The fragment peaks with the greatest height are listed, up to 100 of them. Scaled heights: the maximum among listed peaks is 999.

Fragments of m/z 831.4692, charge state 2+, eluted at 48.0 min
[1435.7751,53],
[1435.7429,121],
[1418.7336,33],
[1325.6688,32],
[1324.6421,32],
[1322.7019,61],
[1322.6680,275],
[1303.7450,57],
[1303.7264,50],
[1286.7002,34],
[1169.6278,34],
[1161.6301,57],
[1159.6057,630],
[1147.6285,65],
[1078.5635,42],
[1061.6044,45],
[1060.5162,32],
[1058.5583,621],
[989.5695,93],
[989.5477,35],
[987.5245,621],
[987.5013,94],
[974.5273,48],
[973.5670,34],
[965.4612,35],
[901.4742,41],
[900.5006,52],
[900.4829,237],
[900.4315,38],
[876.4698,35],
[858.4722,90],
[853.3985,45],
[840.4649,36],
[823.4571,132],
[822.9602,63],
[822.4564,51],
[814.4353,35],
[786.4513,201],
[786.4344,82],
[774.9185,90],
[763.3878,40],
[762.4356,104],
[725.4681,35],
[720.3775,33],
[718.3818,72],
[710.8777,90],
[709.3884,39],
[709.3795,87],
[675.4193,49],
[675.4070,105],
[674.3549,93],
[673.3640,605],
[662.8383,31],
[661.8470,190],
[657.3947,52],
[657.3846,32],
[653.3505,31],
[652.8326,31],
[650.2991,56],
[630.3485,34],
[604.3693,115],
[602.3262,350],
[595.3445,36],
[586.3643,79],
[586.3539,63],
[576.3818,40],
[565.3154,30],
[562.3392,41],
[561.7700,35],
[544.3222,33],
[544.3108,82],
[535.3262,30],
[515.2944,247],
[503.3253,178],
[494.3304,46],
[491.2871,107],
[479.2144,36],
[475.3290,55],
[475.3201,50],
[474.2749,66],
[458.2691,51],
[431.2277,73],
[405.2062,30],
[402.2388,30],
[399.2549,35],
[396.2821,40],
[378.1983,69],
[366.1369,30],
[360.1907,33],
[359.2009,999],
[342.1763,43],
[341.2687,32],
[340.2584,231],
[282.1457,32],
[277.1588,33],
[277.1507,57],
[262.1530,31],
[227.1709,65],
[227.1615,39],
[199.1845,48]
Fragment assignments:
359.2009: y3
673.3640: y7
602.3262: y6
515.2944: y5
786.4513: y8
989.5695: b9
858.4722: b8-H2O
1147.6285: b11
822.9602: parent-NH3²⁺
1303.7450: b13
458.2691: y4
822.4564: parent-H2O²⁺
974.5273: y10
342.1763: y3-NH3
1286.7002: b13-NH3
262.1530: y2
565.3154: b11-H2O²⁺
Top hit: GLIYR[+14.0157]ASTLASGVPSR
Estimated probability: 80%

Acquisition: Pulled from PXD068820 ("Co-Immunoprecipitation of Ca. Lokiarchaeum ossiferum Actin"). This sample is of Candidatus Lokiarchaeum ossiferum origin. Recorded for this sample: material: formaldehyde-crosslinked cell lysate; treatment: anti-Lokiactin antibody pull-down; extract: immunoprecipitation, on-bead digest. Proteolysis was carried out with trypsin. Which instrument? timsTOF HT.